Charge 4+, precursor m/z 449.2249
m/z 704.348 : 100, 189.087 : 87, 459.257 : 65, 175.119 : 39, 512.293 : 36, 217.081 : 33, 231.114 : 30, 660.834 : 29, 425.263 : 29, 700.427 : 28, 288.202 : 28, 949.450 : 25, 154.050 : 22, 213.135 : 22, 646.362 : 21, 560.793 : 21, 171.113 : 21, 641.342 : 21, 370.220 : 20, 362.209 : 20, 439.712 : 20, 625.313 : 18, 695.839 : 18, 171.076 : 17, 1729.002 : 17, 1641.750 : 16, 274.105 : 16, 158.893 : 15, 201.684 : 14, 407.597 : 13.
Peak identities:
| m/z | ion |
|---|---|
| 362.21 | y(4) |
| 459.26 | y(5) +P |
| 560.79 | y(11)(2+) |
| 625.31 | y(12)(2+) +E |
| 660.83 | y(13)(2+) +A |
| 704.35 | y(14)(2+) +S |
| 217.08 | b(2) +SE |
| 274.11 | b(3) +G |
| 512.29 | y(6)-18 |
| 695.84 | y(14)-17(2+) |
| 189.09 | a(2) |
| 171.11 | int GL |
Match: SEGLSAEERPAHAPSAGK
Posterior probability: 0.90
Modifications: none | Monoisotopic mass: 1792.8704 Da | Backbone bonds with an ion: 8 of 17 | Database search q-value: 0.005 | Protein match: Recombining binding protein suppressor of hairless (Rbpj, P31266) | Residues: 30-47 | Observed mass: 1792.870 Da | Peptide ends: one end was not made by the enzyme

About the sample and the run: The sample is from Mus musculus. Cleaved with trypsin. MS/MS on Orbitrap Exploris 480, fragmentation by HCD.